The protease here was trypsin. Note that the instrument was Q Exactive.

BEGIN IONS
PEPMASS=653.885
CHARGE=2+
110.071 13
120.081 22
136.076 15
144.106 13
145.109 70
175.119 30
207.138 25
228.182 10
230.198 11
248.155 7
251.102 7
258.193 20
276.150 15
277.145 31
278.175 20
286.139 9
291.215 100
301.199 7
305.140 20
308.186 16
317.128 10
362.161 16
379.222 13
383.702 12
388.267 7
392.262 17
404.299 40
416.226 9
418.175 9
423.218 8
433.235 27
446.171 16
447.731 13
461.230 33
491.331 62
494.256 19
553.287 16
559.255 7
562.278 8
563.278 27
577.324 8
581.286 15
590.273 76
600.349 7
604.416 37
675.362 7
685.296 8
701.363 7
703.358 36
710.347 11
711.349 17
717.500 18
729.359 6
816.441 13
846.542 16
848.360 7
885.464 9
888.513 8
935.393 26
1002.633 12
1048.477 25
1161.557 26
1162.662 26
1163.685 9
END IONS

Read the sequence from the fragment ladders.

For precursor m/z 653.885 and charge 2+: neutral mass 1305.755 Da.

y series, read from the C-terminus, starting from water plus a proton (19.018):
y1 291.215: +272.197 = K(+144.10)
y2 404.299: +113.084 = L/I
y3 491.331: +87.032 = S
y4 604.416: +113.085 = L/I
y5 717.500: +113.084 = L/I
y6 846.542: +129.042 = E
y? 1002.633: +156.091 = a gap consistent with R, or G + V
Subtract the last y ion from the whole peptide (MH+): 304.13 = C(+57.02) with the terminal +144.10

b-ion ladder, read starting at the N-terminus, from a single proton (1.007):
b1 305.140: +304.133 = C(+57.02) with the terminal +144.10
b2 362.161: +57.021 = G
b3 461.230: +99.069 = V
b4 590.273: +129.043 = E
b5 703.358: +113.085 = L/I
b6 816.441: +113.083 = L/I
End of the b ladder to MH+ - H2O: 472.31 = a gap (residues unknown)

The match is the peptide [+144.1021]-C[+57.0215]GVEIISLK[+144.1021]. Its calculated mass is 1305.757 Da. The ladders do not distinguish L from I.

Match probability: 99%
Peak labels:
145.109  tag ion
277.145  a1
286.139  int. GVE
291.215  y1
305.140  b1
362.161  b2
404.299  y2
433.235  a3
461.230  b3
491.331  y3
562.278  a4
590.273  b4
604.416  y4
675.362  a5
703.358  b5
717.500  y5
816.441  b6
846.542  y6
885.464  b7-H2O
1002.633  y8